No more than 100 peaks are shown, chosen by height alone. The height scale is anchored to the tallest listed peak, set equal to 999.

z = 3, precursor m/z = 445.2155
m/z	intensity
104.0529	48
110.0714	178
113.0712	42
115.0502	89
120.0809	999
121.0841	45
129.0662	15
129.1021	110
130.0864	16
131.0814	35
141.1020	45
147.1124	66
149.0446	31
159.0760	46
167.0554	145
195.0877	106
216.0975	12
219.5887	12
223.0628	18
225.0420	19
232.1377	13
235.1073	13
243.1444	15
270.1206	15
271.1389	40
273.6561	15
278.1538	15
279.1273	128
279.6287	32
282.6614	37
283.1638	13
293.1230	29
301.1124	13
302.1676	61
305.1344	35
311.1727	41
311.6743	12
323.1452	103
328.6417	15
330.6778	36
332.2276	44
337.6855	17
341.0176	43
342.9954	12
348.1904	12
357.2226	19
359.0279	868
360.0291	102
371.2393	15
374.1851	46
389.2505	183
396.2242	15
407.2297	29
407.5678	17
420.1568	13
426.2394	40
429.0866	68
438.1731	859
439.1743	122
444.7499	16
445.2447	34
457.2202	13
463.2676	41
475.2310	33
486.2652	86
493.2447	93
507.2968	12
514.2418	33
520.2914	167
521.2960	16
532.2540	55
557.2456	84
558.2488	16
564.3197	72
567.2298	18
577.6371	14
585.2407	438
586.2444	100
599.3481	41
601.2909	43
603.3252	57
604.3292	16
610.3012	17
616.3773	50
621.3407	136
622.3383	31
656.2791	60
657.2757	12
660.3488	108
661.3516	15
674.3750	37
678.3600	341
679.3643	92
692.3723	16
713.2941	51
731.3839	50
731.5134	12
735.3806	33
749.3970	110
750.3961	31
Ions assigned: 147.1124 y1+; 389.2505 y2+; 520.2914 y3+; 621.3407 y4+; 311.1727 y4++; 678.3600 y5+; 749.3970 y6+; 195.0877 b2+; 323.1452 b3+; 438.1731 b4+; 219.5887 b4++; 585.2407 b5+; 293.1230 b5++; 656.2791 b6+; 328.6417 b6++; 713.2941 b7+; 129.1021 y1-H2O+; 130.0864 y1-NH3+; 371.2393 y2-H2O+; 603.3252 y4-H2O+; 302.1676 y4-H2O++; 660.3488 y5-H2O+; 330.6778 y5-H2O++; 731.3839 y6-H2O+; 305.1344 b3-H2O+; 567.2298 b5-H2O+; 557.2456 a5+; 129.0662 internal AG; 131.0814 internal GT-CO; 159.0760 internal GT; 301.1124 internal GQD; 374.1851 internal MK(gg); 457.2202 internal TMK(gg)-H2O; 475.2310 internal TMK(gg); 532.2540 internal GTMK(gg); 104.0529 M immonium; 110.0714 H immonium; 120.0809 F immonium; 121.0841 F immonium isotope; 311.6743 y4++ isotope; 439.1743 b4+ isotope; 521.2960 y3+ isotope; 558.2488 a5+ isotope; 586.2444 b5+ isotope; 604.3292 y4-H2O+ isotope; 622.3383 y4+ isotope; 661.3516 y5-H2O+ isotope; 679.3643 y5+ isotope; 750.3961 y6+ isotope
Best match: HGQDFAGTMK(gg)K
Estimated probability: 99%
PTMs: a diglycine remnant of ubiquitin on K10; Calculated mass: 1332.6245 Da; Precursor mass error: +0.2 ppm; Protein's organism: Mus musculus; Stretches of unproven order: H1-G2

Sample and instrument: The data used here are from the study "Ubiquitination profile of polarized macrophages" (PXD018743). organism=Mus musculus. Recorded for this sample: material: macrophages; treatment: interleukin-4; extract: K-ε-GG ubiquitin remnant peptide enrichment. Proteolysis was carried out with trypsin. Mass spectrometer Q Exactive, fragmentation HCD.